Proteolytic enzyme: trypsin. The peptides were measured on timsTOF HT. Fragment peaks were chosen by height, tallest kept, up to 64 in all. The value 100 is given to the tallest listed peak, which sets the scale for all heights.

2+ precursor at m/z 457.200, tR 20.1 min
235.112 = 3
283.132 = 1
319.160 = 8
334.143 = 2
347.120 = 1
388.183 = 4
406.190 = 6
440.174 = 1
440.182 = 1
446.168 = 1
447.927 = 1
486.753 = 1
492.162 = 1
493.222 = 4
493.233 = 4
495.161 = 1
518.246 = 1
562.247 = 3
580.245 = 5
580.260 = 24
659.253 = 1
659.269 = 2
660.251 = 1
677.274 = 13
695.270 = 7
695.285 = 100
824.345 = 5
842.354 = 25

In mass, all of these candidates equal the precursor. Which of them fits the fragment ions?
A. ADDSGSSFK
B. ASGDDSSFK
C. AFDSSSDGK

Answer C: AFDSSSDGK. Counting the matched b and y ions gives 1 for A, 1 for B and 7 for C.

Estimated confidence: 0.99
Fragment ions: 319.160 = y3, 334.143 = b3, 347.120 = int SSDG, 388.183 = y4-H2O, 406.190 = y4, 493.222 = y5, 562.247 = y6-H2O, 580.260 = y6, 677.274 = y7-H2O, 695.285 = y7, 824.345 = y8-H2O, 842.354 = y8